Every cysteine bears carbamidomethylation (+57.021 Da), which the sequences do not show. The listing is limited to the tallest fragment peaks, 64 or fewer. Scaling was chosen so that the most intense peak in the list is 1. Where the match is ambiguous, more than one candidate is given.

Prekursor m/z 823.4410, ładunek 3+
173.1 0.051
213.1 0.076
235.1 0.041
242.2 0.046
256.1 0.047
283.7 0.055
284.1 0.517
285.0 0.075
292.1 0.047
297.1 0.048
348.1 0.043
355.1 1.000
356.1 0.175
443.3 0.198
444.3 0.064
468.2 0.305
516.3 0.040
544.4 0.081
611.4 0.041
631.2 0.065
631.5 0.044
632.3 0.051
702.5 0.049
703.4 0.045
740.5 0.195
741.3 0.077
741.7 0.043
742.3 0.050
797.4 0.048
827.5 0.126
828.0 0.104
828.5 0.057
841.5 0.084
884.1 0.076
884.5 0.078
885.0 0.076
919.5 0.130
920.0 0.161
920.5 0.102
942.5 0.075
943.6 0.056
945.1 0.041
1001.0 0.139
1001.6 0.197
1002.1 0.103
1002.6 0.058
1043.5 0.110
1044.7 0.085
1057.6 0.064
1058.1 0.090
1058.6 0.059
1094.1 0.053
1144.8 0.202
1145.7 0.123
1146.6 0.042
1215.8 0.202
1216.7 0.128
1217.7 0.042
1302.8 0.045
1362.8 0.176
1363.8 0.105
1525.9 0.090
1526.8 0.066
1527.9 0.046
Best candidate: [+26.0157]-AGEALYALGAYFATTTTPVTPAKK
Confidence in the match: highly likely, 90%
Calculated monoisotopic mass: 2467.2999 Da
Share of listed intensity explained: 68%
Bond coverage: 16 of 23
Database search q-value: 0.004
Observed mass: 2467.301 Da
Order not fixed by the main ion series: A1-E3, G9-A10, P18-V19, P21-K24
Peak assignments:
  256.1 a3
  284.1 b3
  355.1 b4
  356.1 b4+i
  443.3 y4
  444.3 y4+i
  468.2 b5
  544.4 y5
  631.2 b6
  702.5 b7
  740.5 y7
  741.3 y7+i
  797.4 b8-H2O
  827.5 y16^2
  841.5 y8
  884.1 y17^2
  919.5 y18^2
  942.5 y9
  1001.0 y19^2
  1043.5 y10
  1044.7 y10+i
  1057.6 y20^2
  1144.8 y11
  1145.7 y11+i
  1215.8 y12
  1216.7 y12+i
  1362.8 y13
  1363.8 y13+i
  1525.9 y14

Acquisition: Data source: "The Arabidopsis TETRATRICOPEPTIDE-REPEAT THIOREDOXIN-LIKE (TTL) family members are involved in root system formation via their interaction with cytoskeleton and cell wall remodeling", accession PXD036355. The origin of the sample is Arabidopsis thaliana. Recorded for this sample: material: seedlings (2-week-old); extract: anti-GFP immunoprecipitate. Cleavage enzyme: trypsin. Spectra from Orbitrap Fusion. MS2 resolution: low (0.5 m/z tolerance).